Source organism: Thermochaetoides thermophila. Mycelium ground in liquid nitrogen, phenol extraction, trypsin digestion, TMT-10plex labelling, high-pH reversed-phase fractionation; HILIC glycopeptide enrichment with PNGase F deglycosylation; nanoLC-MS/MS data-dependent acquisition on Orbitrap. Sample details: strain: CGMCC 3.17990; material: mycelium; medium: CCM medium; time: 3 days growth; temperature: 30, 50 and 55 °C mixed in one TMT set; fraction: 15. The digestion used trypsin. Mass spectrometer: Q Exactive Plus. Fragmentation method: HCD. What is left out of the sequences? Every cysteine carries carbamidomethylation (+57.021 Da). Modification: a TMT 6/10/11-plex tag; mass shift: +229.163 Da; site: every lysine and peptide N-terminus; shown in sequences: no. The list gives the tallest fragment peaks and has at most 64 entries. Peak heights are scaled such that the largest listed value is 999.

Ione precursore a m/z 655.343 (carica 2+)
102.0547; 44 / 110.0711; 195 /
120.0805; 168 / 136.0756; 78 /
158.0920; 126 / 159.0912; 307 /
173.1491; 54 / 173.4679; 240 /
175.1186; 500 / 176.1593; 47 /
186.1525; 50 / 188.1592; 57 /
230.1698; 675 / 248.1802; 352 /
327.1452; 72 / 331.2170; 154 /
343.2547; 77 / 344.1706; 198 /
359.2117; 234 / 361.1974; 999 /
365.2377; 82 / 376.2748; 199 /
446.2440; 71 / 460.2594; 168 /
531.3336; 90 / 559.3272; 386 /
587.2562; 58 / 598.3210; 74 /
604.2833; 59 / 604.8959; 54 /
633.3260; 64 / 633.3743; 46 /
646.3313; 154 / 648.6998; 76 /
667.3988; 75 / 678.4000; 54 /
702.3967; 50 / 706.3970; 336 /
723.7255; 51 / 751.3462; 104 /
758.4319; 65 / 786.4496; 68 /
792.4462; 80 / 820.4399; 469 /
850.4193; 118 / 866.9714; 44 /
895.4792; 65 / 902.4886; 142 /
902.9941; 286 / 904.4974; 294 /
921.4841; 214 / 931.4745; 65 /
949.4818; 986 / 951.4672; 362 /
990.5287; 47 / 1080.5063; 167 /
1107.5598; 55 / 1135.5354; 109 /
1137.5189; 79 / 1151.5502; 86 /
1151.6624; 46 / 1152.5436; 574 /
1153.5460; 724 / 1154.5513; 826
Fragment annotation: Imm-E 102.0547, Imm-F 120.0805, y1-NH3+ 158.0920, Imm-W 159.0912, y1+ 175.1186, intact tag 230.1698, a1+ 331.2170, y2-NH3+ 344.1706, b1+ 359.2117, y2+ 361.1974, b2+ 460.2594, a3+ 531.3336, b3+ 559.3272, y4-NH3+ 587.2562, y4+ 604.2833, prec-H2O++ 646.3313, a4+ 678.4000, b4+ 706.3970, y5+ 751.3462, a5+ 792.4462, b5+ 820.4399, y6+ 850.4193, a6+ 921.4841, b6-H2O+ 931.4745, b6+ 949.4818, y7+ 951.4672
Peptide call: ETVFNEWR - 99%
Mods: only the fixed ones
Calculated mass: 1308.6665 Da
Intensity explained: 55%
Cleavages seen: 7 of 7
Source protein: Putative GTP binding protein (CTHT_0012160, G0S131)
Species: Chaetomium thermophilum
Observed mass: 1308.671 Da